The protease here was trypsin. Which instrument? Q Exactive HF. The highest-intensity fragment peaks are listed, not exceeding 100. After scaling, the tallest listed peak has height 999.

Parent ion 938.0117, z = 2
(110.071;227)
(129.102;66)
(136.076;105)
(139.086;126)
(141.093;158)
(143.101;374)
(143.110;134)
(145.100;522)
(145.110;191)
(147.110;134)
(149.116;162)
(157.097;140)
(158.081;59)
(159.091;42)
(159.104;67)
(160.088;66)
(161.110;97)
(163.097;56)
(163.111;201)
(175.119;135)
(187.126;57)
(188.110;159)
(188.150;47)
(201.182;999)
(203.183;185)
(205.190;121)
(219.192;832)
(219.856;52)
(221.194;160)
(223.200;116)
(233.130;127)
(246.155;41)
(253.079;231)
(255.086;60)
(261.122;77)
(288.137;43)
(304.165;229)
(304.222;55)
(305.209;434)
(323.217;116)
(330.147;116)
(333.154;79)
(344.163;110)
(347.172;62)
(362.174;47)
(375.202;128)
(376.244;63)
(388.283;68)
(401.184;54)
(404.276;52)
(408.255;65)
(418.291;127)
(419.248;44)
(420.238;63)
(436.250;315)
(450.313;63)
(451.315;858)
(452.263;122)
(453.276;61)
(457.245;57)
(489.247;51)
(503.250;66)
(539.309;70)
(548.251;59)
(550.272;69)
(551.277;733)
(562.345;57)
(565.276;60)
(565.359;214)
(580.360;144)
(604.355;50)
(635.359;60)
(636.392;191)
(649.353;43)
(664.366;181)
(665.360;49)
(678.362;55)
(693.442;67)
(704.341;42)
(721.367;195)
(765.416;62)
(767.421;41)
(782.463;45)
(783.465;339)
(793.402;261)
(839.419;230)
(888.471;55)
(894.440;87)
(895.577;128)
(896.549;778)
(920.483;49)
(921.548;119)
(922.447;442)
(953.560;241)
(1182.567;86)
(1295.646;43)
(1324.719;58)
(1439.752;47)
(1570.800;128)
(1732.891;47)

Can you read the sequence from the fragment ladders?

For the precursor at m/z 938.0117 in charge state 2+, the neutral mass is 1874.009 Da.

We read the y series from the C-terminus, starting from water plus a proton (19.018):
y1 451.315: +432.297 = K(+304.21)
y2 580.360: +129.045 = E
y3 693.442: +113.082 = L/I
y5 953.560: +260.118 = maybe L/I + M(+15.99), or P + Y; order not shown
y ion 1324.719: +371.159 = an unresolved gap
y ion 1439.752: +115.033 = D
Beyond the last y ion, up to the whole peptide (MH+): 435.26 = M with the terminal +304.21

For the b series, read from the N-terminus and start from a proton (1.007):
b1 436.250: +435.243 = M with the terminal +304.21
b2 551.277: +115.027 = D
b3 664.366: +113.089 = L/I
b4 793.402: +129.036 = E
b5 922.447: +129.045 = E
b7 1182.567: +260.120 = maybe L/I + M(+15.99), or P + Y; order not shown
b8 1295.646: +113.079 = L/I
Mass difference, last b ion to MH+ minus H2O: 561.36 = maybe E + K(+304.21); order not shown

From these steps alone: [iTRAQ8plex]-MDLEE[260.120 Da]LEK[iTRAQ8plex]. L is written for L/I.

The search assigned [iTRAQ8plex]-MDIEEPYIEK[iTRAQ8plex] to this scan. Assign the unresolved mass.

The gap of 260.120 is PY, calculated 260.116.
Total: 1873.996 Da calculated, 1874.009 Da from the precursor.

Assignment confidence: 90%
Annotated peaks:
  136.076 immonium Y
  305.209 cleaved tag
  408.255 a1
  436.250 b1
  451.315 y1
  503.250 EPYI internal
  551.277 b2
  562.345 y2-H2O
  580.360 y2
  664.366 b3
  693.442 y3
  793.402 b4
  922.447 b5
  953.560 y5
  1182.567 b7
  1295.646 b8
  1324.719 y8
  1439.752 y9